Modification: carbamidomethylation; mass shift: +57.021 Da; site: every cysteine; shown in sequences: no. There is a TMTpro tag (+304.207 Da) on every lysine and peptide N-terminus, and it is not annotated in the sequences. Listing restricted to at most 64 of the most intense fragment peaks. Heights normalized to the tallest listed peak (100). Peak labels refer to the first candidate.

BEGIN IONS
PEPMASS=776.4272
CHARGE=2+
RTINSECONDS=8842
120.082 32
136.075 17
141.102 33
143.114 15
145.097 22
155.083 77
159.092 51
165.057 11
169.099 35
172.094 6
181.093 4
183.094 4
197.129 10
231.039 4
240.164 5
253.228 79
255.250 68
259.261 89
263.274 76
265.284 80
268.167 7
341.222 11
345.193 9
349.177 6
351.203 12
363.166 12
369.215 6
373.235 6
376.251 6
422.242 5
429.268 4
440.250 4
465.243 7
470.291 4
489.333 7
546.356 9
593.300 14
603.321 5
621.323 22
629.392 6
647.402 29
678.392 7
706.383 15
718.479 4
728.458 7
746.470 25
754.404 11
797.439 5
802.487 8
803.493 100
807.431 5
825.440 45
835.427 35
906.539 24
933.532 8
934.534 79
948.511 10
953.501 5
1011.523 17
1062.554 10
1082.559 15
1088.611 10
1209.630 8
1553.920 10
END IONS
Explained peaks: y5 at 470.29, b1 +A at 376.25, b5 at 754.40, b6 +A at 825.44, b7 +W at 1011.52, b8 +A at 1082.56, b6-H2O at 807.43, imm(Y) at 136.08, imm(W) at 159.09
Best hit: AYSAGAWAPAVAL (0.60) or something unlisted (0.40)
Measured neutral mass: 1550.840 Da

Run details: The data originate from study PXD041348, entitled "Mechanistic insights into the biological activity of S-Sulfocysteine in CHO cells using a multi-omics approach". The sample originates from Cricetulus griseus. Recorded for this sample: run type: fraction series; strain: CHO-K1 GS; material: cells; extract: tryptic peptides, high pH reversed-phase fraction; fraction: fraction 3. The digestion used trypsin. These spectra were measured on timsTOF Pro.